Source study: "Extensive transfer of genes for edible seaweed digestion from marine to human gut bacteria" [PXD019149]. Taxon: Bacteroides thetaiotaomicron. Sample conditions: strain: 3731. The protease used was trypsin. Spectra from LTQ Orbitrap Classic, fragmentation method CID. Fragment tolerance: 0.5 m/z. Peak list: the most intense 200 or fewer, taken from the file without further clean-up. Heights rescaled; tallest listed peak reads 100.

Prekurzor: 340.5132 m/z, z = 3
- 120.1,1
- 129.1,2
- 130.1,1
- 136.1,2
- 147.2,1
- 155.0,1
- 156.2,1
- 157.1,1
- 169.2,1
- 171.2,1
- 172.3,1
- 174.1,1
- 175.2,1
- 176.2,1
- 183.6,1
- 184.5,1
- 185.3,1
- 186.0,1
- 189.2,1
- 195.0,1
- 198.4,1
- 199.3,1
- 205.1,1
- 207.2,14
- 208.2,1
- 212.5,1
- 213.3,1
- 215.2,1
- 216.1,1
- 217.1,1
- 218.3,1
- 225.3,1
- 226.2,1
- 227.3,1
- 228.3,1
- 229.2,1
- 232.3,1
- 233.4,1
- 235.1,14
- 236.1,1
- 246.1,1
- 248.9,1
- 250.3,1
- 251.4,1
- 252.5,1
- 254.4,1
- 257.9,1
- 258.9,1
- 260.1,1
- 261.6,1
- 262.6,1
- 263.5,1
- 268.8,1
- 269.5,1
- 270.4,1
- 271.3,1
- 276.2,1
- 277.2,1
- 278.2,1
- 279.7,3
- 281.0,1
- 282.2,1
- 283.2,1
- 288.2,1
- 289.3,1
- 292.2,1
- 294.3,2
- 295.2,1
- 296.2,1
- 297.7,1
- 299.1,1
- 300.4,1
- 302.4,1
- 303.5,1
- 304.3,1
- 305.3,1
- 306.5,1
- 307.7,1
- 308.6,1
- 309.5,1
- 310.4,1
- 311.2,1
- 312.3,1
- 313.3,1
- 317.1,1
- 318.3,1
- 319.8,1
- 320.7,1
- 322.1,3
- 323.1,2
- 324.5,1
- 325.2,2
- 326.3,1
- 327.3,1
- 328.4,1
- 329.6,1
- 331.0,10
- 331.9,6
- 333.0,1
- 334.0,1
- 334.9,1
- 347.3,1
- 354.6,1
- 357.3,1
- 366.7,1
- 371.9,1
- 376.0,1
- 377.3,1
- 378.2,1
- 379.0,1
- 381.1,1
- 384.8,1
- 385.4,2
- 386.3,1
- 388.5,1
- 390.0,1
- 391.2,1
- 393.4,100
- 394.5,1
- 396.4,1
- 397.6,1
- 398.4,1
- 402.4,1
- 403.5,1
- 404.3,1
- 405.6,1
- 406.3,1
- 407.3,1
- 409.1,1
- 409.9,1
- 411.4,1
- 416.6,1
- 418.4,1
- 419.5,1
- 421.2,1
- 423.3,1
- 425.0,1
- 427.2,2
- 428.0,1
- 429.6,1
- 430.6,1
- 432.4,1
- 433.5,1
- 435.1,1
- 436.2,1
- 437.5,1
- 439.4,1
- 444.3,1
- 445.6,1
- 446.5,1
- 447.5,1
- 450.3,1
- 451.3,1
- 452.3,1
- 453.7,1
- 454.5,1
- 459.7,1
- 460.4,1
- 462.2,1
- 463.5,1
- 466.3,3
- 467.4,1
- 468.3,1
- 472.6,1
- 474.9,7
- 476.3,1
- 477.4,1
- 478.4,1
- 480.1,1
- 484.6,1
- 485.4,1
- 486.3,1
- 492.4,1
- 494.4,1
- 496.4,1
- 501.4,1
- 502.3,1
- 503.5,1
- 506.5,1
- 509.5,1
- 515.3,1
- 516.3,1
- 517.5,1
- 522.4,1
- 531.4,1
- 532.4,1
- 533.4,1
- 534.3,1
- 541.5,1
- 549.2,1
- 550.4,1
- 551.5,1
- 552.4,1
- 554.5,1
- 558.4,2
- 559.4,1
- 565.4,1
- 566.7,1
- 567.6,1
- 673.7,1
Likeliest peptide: AYVKGPGN[Deamidated]GR
Conf.: favoured
Fragment matches: 558.4 is y6; 279.7 is y6²⁺; 393.4 is y8²⁺ +VK; 474.9 is y9²⁺ +Y; 235.1 is b2 +AY; 207.2 is a2; 559.4 is y6 isotope